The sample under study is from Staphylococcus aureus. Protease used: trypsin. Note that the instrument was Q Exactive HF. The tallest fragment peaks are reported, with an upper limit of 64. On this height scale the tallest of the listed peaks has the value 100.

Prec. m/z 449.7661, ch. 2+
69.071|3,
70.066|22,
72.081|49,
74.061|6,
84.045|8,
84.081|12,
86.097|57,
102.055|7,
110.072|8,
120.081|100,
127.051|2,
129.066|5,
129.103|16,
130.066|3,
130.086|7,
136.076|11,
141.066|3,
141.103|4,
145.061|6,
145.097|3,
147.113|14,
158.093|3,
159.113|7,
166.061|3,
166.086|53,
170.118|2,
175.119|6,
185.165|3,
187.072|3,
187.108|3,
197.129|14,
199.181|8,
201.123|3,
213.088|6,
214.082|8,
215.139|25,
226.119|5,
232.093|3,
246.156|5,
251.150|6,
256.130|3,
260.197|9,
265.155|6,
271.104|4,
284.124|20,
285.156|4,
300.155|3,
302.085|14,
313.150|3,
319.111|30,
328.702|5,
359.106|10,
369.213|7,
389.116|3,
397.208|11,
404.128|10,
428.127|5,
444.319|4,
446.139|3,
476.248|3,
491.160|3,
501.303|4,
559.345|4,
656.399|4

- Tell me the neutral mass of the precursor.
  Neutral mass = 2 × (m/z − 1.00728) = 897.518 Da.

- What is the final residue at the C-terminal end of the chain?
  K = lysine.

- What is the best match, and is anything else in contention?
  #1 ELPDALIK 0.98

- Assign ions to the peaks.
  imm(L/I): 86.10
a2: 215.14
imm(P): 70.07
internal PDA: 284.12
y1-H2O: 129.10
y1: 147.11
imm(K-NH3): 84.08
internal LPDA: 397.21
y2: 260.20
imm(E-H2O): 84.05
a1: 102.06
y1-NH3: 130.09
y6^2+: 328.70
y5: 559.35
y4: 444.32
y6: 656.40
internal DAL: 300.16